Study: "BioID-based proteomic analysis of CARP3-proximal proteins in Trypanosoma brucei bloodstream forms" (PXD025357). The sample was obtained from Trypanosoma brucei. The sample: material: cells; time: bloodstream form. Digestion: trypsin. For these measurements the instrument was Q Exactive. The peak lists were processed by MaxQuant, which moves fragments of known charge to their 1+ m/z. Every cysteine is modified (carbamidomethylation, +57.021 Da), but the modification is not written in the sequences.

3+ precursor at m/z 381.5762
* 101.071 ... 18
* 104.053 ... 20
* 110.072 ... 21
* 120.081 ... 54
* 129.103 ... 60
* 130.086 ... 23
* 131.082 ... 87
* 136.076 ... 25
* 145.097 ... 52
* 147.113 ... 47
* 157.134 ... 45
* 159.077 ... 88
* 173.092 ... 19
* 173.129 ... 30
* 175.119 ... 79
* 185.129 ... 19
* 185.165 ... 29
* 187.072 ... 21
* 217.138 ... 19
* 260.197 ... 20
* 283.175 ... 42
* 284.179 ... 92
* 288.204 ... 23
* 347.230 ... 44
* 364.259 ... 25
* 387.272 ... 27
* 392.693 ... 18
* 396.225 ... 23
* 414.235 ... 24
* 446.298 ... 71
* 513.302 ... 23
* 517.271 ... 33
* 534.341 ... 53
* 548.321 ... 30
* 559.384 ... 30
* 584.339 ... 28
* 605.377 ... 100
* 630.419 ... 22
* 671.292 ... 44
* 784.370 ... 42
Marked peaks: 147.113 -> y1+ | 260.197 -> y2+ | 347.230 -> y3+ | 446.298 -> y4+ | 559.384 -> y5+ | 630.419 -> y6+ | 414.235 -> b4+ | 513.302 -> b5+ | 584.339 -> b6+ | 129.103 -> y1-H2O+ | 130.086 -> y1-NH3+ | 396.225 -> b4-H2O+
Proposed sequence: KSPTVAIVSLK (secure)
Backbone bonds with an ion: 7 of 10
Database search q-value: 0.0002
From protein: RNA-binding protein, putative (Tb11.01.5690, Q382C7)
Residues: 428-438
Taxon: Trypanosoma brucei